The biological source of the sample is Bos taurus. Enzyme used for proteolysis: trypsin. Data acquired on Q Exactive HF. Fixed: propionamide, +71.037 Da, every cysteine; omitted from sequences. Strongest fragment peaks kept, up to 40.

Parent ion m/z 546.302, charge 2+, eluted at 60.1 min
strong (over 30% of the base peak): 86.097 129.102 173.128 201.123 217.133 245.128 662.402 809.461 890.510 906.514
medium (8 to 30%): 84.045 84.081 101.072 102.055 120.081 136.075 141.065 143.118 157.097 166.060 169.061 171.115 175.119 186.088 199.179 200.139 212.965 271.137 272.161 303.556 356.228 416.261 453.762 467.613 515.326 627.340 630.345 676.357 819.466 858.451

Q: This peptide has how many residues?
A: Peptide length = 9 residues.

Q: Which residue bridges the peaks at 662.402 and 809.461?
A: Subtraction gives 147.059, which matches the residue mass of phenylalanine (F) (147.068).

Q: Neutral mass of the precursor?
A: From (m/z − 1.00728) × 2 we get 1090.589 Da.

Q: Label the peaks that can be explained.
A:
84.045 imm. Q-NH3
86.097 imm. L/I
101.072 imm. Q
120.081 imm. F
169.061 b2-NH3
175.119 y1
186.088 b2
217.133 internal-PF-CO
245.128 internal-PF
416.261 y3
453.762 y7++
515.326 y4
662.402 y5
676.357 b6
809.461 y6
906.514 y7

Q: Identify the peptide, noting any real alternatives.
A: ANPFFVLQR
Confidence in the match: 99%
Not ruled out: -